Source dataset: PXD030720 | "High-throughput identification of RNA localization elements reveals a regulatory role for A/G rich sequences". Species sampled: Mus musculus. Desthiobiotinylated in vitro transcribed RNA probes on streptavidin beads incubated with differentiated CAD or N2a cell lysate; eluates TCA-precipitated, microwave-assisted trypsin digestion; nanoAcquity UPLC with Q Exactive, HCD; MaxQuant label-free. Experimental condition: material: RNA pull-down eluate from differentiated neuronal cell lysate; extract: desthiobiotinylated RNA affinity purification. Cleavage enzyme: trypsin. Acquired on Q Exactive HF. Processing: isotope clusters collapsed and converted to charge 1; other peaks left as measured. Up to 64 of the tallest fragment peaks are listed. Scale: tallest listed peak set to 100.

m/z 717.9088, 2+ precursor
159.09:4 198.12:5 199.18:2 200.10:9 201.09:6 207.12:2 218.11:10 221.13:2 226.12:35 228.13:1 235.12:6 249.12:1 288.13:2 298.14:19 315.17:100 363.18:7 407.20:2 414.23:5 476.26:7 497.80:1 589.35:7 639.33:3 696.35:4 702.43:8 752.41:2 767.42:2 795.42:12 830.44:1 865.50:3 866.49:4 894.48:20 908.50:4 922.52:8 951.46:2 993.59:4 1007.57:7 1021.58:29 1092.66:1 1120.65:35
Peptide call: LLPHQLYGVVPQA
Confidence: 99%
Mods: none
Formula: C68H107N17O17
Calculated mass: 1433.8031 Da
Precursor mass error: -0.0 ppm
Share of listed intensity explained: 82%
Bond coverage: 7 of 12
From protein: DNA repair protein XRCC1 (Xrcc1, Q60596)
Position in protein: 619-631
Protein's organism: Mus musculus
Observed mass: 1433.803 Da
Annotation: 198.12 PQ-CO internal, 199.18 a2, 200.10 y2-H2O, 201.09 y2-NH3, 207.12 PH-CO internal, 218.11 y2, 226.12 PQ internal, 235.12 PH internal, 298.14 y3-NH3, 315.17 y3, 363.18 PHQ internal, 414.23 y4, 476.26 LPHQ internal, 589.35 b5, 639.33 PHQLY internal, 696.35 PHQLYG internal, 702.43 b6, 865.50 b7, 922.52 b8, 993.59 a9, 1021.58 b9, 1092.66 a10, 1120.65 b10